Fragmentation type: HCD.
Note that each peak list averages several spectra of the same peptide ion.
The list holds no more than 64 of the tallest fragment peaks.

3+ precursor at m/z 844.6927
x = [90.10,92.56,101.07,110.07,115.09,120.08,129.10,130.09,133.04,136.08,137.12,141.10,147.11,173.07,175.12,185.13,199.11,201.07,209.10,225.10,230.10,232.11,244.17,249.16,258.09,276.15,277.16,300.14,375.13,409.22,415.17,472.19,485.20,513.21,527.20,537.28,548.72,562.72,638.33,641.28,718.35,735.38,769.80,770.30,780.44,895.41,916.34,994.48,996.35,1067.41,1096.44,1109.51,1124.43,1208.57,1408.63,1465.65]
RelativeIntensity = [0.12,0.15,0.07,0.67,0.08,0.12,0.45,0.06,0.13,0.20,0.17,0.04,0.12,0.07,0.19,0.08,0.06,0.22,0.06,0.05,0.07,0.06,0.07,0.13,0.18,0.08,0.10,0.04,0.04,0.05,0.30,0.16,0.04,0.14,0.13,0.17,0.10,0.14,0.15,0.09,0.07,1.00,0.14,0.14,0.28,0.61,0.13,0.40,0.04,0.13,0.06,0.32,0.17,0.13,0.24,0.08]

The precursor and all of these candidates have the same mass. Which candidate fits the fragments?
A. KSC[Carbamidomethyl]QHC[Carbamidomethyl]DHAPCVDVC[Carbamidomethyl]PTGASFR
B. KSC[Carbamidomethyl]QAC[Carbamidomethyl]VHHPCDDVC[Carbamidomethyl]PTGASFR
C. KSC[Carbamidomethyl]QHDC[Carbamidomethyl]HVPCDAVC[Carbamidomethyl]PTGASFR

A, namely KSC[Carbamidomethyl]QHC[Carbamidomethyl]DHAPCVDVC[Carbamidomethyl]PTGASFR. The matched b and y ions number 16 for A, 9 for B and 11 for C.

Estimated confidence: 0.99
Peaks accounted for:
imm(Q)	101.07
imm(H)	110.07
imm(F)	120.08
imm(C(cam))	133.04
internal PC-CO	173.07
y1	175.12
b2-NH3	199.11
internal PC	201.07
internal HA	209.10
internal C[Carbamidomethyl]P-CO	230.10
internal C[Carbamidomethyl]P	258.09
internal PCV	300.14
internal DVC[Carbamidomethyl]	375.13
y3	409.22
internal PCVD	415.17
internal DVC[Carbamidomethyl]P	472.19
b8++	527.20
y5	537.28
b9++	562.72
y6	638.33
b5	641.28
y7-NH3	718.35
y7	735.38
b13++	769.80
b13++ isotope	770.30
y8	895.41
b7	916.34
y9	994.48
a9	1096.44
y10	1109.51
b9	1124.43
y11	1208.57
y13	1408.63